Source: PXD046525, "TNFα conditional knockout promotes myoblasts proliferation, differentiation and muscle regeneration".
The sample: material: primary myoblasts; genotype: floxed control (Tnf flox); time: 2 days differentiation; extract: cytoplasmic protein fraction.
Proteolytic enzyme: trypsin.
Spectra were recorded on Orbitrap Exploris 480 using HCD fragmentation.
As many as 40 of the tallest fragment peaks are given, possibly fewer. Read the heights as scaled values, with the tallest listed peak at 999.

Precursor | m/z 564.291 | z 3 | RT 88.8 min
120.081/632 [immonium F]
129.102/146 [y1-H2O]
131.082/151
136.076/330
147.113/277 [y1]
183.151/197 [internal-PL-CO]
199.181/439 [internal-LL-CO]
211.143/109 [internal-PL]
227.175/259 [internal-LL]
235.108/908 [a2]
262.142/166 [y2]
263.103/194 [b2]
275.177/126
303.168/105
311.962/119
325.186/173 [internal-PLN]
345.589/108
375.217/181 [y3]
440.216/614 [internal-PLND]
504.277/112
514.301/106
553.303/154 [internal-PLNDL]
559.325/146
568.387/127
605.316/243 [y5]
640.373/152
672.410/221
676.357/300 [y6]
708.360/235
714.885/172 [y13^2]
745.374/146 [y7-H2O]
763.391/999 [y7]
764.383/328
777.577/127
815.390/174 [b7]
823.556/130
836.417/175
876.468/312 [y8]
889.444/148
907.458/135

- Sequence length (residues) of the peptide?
  It contains 15 residues.

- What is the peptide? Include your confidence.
  DFPLNDLLSATELDK
Posterior probability: 0.99

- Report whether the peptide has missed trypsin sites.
  Missed cleavages: none.

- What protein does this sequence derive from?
  Cytoplasmic dynein 1 heavy chain 1 (Dync1h1, Q9JHU4), residues 336 to 350.

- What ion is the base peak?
  Ion y7 is the peak at m/z 763.391: the last 7 residues (SATELDK), charge 1+.